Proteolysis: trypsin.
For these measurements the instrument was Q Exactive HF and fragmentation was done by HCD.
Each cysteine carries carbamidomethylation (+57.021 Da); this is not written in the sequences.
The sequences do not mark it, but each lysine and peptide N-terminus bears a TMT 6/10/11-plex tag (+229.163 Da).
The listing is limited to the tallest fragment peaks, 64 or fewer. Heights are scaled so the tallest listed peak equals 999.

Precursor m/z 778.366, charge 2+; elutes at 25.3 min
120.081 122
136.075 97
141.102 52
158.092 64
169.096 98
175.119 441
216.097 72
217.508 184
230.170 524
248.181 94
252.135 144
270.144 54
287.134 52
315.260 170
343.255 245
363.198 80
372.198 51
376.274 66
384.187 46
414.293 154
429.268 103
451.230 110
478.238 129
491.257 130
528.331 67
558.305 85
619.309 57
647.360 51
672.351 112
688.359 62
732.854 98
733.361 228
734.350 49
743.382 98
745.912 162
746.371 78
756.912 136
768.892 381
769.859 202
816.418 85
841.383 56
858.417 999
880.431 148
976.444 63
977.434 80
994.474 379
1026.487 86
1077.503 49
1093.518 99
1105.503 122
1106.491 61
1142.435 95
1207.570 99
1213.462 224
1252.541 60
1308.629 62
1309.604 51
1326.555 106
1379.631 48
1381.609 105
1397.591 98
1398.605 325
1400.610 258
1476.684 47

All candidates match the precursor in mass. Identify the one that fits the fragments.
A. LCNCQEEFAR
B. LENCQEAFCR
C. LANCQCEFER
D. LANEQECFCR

C
Count the b and y ions that match: 4 for A, 5 for B, 13 for C and 7 for D.

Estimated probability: 99%
Ion assignments:
120.081,immonium F
158.092,y1-NH3
175.119,y1
230.170,intact tag
287.134,y2-NH3
315.260,a1
343.255,b1
414.293,b2
451.230,y3
528.331,b3
688.359,b4
769.859,p-NH3 2+
816.418,b5
976.444,b6
1077.503,a7
1105.503,b7
1142.435,y8
1213.462,y9
1252.541,b8
1381.609,b9